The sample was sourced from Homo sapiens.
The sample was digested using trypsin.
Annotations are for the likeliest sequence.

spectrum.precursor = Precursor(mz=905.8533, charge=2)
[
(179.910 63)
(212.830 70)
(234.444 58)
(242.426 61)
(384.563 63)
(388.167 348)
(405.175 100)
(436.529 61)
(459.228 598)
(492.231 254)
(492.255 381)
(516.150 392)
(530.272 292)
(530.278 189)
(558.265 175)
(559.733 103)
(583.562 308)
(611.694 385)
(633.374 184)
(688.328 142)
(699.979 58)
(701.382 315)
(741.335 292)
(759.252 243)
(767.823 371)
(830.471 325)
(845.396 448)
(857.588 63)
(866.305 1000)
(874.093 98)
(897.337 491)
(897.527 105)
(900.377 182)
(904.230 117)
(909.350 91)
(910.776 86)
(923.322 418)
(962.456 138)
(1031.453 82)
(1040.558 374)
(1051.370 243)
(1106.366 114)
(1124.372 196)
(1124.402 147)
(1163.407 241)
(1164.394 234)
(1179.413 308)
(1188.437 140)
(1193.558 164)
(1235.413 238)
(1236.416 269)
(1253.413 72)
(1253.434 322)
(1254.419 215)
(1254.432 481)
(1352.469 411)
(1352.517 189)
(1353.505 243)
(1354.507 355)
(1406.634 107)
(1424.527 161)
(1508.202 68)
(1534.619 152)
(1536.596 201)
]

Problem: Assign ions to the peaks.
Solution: b3 at 388.17, y4 at 492.23, a5 at 530.28, b5 at 558.27, y6 at 866.31, precursor-17^2+ at 897.34, y8-18 at 1106.37, y8 at 1124.37, b9 at 1188.44, y9-18 at 1235.41, y9-17 at 1236.42, y9 at 1253.43, y9 isotope at 1254.43, y10 at 1352.52, y12 at 1536.60

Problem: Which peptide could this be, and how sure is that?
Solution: C[Carbamidomethyl]NIAVEEEY[Phospho]MTDEK, 99%